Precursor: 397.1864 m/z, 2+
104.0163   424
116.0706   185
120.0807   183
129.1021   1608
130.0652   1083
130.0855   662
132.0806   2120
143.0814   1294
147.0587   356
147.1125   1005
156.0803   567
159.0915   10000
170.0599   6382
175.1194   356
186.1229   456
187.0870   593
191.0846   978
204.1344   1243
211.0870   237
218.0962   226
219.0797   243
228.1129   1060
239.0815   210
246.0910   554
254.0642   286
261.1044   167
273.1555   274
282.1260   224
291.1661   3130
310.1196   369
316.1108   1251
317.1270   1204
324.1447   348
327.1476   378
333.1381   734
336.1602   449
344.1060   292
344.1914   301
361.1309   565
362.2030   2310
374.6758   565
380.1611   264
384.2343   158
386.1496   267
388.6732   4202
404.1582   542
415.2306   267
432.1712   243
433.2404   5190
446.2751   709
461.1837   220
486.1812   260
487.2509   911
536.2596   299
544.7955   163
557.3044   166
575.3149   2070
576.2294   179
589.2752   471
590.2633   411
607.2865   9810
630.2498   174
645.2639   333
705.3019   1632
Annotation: 147.1125 = y1 +K, 204.1344 = y2 +G, 291.1661 = y3 +S, 362.2030 = y4 +A, 433.2404 = y5 +A, 607.2865 = y6 +C(+71.04), 361.1309 = b2 +WC(+71.04), 432.1712 = b3 +A, 129.1021 = y1-H2O, 130.0855 = y1-NH3, 186.1229 = y2-H2O, 273.1555 = y3-H2O, 344.1914 = y4-H2O, 415.2306 = y5-H2O, 589.2752 = y6-H2O, 590.2633 = y6-NH3, 333.1381 = a2, 388.6732 = p-NH3^2, 143.0814 = int AA, 218.0962 = int C(+71.04)A-CO, 246.0910 = int C(+71.04)A, 317.1270 = int C(+71.04)AA, 404.1582 = int C(+71.04)AAS, 159.0915 = immonium W
Shortlist:
  WC(+71.04)AASGK - moderate
Precursor neutral mass: 792.358 Da

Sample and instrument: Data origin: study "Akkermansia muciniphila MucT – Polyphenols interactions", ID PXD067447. The sample originates from Akkermansia muciniphila ATCC BAA-835. The sample: strain: MucT (ATCC BAA-835); material: cells; medium: basal medium; treatment: vehicle control; time: 12 h. Digestion: trypsin. Acquired on Orbitrap Exploris 480 with HCD.